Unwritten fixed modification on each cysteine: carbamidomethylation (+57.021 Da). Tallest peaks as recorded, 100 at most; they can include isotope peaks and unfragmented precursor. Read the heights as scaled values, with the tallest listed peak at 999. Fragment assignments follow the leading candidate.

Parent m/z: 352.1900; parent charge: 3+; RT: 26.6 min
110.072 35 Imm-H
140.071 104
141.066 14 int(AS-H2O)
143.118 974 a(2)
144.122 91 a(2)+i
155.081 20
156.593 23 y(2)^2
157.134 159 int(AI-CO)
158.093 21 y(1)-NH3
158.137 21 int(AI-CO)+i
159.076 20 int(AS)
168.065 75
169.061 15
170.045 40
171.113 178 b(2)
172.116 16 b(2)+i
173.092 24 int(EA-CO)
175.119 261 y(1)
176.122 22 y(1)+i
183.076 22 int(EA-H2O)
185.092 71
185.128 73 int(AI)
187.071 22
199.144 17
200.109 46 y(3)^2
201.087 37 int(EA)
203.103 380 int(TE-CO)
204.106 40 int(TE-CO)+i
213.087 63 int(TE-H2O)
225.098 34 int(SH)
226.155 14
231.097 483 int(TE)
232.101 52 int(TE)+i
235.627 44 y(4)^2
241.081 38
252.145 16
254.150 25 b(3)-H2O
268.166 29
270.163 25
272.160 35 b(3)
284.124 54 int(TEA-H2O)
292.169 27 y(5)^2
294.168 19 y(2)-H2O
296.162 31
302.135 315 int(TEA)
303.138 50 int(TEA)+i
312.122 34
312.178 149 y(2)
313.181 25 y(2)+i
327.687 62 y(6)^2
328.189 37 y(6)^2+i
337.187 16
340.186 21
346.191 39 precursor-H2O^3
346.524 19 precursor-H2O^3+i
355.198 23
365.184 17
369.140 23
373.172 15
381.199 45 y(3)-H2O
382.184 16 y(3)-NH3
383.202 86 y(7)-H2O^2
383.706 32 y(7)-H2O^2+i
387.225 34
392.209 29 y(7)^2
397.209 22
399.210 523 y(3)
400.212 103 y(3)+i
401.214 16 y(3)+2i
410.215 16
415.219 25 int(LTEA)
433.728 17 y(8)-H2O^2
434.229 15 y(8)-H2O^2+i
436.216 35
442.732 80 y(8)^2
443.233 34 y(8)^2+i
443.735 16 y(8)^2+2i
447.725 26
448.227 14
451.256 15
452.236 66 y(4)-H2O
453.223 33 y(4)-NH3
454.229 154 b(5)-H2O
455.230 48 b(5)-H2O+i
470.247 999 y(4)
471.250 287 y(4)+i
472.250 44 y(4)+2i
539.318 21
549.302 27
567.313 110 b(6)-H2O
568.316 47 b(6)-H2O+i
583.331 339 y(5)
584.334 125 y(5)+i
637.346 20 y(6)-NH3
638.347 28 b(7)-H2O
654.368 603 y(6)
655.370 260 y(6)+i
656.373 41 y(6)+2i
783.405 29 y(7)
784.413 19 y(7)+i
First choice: GLTEAIASHR, 90%
Molecular formula: C44H75N15O15
Precursor mass error: -8.1 ppm
Intensity explained: 90%
Bonds covered: 8 of 9
Organism: Homo sapiens
Observed mass: 1053.548 Da
Stretches of unproven order: G1-L2

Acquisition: The origin of the sample is Homo sapiens. Note that fragmentation was by HCD.